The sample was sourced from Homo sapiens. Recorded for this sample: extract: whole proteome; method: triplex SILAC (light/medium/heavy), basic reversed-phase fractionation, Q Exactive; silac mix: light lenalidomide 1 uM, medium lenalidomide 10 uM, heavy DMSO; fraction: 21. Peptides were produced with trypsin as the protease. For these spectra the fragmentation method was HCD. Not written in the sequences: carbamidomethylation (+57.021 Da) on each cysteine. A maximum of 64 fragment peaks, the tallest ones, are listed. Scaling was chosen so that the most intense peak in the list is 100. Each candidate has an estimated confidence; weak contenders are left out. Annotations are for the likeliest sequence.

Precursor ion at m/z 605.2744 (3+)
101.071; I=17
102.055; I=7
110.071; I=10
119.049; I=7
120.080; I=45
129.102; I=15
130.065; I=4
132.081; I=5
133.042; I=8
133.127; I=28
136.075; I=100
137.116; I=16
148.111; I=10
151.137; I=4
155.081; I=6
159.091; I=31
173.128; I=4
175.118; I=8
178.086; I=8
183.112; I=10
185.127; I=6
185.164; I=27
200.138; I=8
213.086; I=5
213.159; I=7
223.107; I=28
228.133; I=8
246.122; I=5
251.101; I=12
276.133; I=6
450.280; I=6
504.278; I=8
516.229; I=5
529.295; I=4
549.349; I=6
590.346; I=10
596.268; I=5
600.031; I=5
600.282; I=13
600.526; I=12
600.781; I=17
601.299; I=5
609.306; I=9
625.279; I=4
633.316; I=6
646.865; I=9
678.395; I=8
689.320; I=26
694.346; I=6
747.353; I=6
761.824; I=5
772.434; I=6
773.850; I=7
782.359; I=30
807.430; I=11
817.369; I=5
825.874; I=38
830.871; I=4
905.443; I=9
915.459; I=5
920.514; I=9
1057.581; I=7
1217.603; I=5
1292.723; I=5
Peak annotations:
* 102.06 = immonium E
* 110.07 = immonium H
* 120.08 = immonium F
* 129.10 = y1-H2O
* 133.04 = immonium C(cam)
* 136.08 = immonium Y
* 159.09 = immonium W
* 223.11 = a2
* 251.10 = b2
* 450.28 = y3
* 529.30 = y8²⁺
* 549.35 = y4
* 609.31 = y9²⁺
* 678.40 = y5
* 689.32 = y10²⁺
* 773.85 = y11-NH3²⁺
* 782.36 = y11²⁺
* 807.43 = y6
* 817.37 = y12-NH3²⁺
* 825.87 = y12²⁺
* 920.51 = y7
* 1057.58 = y8
* 1217.60 = y9
Putative peptide: YSWCCHLEEVFRK, firm
Precursor error: -3.4 ppm; Explained intensity: 55%; Organism: Homo sapiens; Measured neutral mass: 1812.801 Da; Residues whose order the peaks leave open: F11-K13